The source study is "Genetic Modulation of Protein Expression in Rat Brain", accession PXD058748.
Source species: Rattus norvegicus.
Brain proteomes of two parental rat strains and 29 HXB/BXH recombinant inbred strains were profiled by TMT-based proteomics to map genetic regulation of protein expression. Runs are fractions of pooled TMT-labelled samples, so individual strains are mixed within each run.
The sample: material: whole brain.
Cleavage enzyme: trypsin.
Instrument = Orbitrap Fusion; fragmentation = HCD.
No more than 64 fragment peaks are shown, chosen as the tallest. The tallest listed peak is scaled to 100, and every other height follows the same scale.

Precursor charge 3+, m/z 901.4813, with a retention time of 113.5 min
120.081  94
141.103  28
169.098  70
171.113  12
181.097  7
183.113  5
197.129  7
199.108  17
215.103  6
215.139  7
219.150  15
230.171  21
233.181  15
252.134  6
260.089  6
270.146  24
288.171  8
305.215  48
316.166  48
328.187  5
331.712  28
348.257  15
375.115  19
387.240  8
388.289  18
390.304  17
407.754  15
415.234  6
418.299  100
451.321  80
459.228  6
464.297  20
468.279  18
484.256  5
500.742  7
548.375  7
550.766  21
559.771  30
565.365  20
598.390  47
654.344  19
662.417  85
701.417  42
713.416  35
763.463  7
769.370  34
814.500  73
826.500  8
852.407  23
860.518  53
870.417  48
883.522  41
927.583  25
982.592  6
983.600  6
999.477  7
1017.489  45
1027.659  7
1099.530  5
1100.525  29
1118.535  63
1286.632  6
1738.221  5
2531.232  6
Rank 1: (+304.21)-YADDTFTPAFVSTVGIDFK(+304.21)
Match confidence: very strong, 99%
Mods: a TMTpro tag on the N-terminus and a TMTpro tag on K19; Elemental formula: C114[13C]14H190N22[15N]4O37; Theoretical neutral mass: 2701.4136 Da; Bonds covered: 13 of 18; Protein: Ras-related protein Rab-3B (Rab3b, Q63941); Organism: Rattus norvegicus
Fragment matches: 120.08: immonium F | 451.32: y1 | 1118.54: b7 | 870.42: b5 | 316.17: internal-PAF | 305.22: intact tag | 598.39: y2 | 1017.49: b6 | 883.52: y5 | 713.42: y3 | 769.37: b4 | 1100.53: b7-H2O | 270.15: internal-TPA | 852.41: b5-H2O | 654.34: b3 | 468.28: b1 | 826.50: y4 | 999.48: b6-H2O | 983.60: y6 13C | 982.59: y6 | 1286.63: b9 | 252.13: internal-TPA-H2O | 415.23: internal-PAFV